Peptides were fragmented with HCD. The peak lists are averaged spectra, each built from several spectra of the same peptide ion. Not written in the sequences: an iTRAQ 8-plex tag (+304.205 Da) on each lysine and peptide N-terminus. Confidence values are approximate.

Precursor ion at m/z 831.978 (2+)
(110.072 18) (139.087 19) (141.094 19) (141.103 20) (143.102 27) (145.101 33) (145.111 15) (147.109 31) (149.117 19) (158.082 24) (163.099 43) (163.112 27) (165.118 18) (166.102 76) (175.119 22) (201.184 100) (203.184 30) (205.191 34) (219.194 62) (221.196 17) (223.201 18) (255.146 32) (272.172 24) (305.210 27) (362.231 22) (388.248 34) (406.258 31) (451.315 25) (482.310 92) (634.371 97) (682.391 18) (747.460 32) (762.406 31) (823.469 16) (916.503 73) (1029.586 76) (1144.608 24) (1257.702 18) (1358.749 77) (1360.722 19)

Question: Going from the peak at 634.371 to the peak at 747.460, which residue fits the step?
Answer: Gap 113.089: leucine or isoleucine (L/I), residue mass 113.084.

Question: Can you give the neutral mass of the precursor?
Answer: From (m/z − 1.00728) × 2 we get 1661.941 Da.

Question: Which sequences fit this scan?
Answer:
- TLDLPHAEPLPR (confident, 99%)

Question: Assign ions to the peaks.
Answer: 110.072 (imm H) | 175.119 (y1) | 255.146 (y2-NH3) | 272.172 (y2) | 305.210 (whole tag) | 406.258 (b1) | 482.310 (y4) | 634.371 (b3) | 682.391 (y6) | 747.460 (b4) | 823.469 (p-NH3²⁺) | 916.503 (y8) | 1029.586 (y9) | 1144.608 (y10) | 1257.702 (y11)

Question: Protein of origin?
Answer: Carbamoyl dehydratase HypE (hypE, P24193), residues 323 to 334.

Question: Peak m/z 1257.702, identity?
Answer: What appears at m/z 1257.702 is y11, namely the last 11 residues (LDLPHAEPLPR), charge 1+.

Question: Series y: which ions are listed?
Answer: y1, y2, y4, y6, y8, y9, y10 and y11.

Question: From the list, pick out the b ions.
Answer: b1, b3 and b4.